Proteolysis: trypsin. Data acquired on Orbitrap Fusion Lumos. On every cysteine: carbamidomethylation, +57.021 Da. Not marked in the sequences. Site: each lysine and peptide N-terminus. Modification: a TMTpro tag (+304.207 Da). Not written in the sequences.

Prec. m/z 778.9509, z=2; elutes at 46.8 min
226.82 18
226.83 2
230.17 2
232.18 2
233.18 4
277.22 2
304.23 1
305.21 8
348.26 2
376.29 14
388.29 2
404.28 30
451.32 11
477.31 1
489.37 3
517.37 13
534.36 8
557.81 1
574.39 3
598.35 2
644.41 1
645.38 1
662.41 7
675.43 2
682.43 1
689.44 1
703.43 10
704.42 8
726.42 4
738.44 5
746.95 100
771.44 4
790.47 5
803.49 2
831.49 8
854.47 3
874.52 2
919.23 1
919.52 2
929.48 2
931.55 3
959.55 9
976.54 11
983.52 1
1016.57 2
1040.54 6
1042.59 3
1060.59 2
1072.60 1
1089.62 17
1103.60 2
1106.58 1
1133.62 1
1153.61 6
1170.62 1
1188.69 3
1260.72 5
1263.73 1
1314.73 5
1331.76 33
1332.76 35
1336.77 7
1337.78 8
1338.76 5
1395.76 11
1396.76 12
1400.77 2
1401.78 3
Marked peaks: 451.32 y1, 598.35 y2, 726.42 y3, 854.47 y4, 983.52 y5, 1040.54 y6, 1153.61 y7, 404.28 b1, 517.37 b2, 574.39 b3, 703.43 b4, 831.49 b5, 959.55 b6, 1106.58 b7, 534.36 y2-64, 662.41 y3-64, 790.47 y4-64, 919.52 y5-64, 976.54 y6-64, 1089.62 y7-64, 1042.59 b7-64, 376.29 a1, 489.37 a2, 675.43 a4, 803.49 a5, 931.55 a6, 746.95 p-64^2+, 305.21 cleaved tag
Match: VIGEQQM[Oxidation]K
Est. probability: 99%
Calculated mass: 1555.8889 Da; Mass error: -1.1 ppm; Explained intensity: 59%; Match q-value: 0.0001; Order taken from the database: none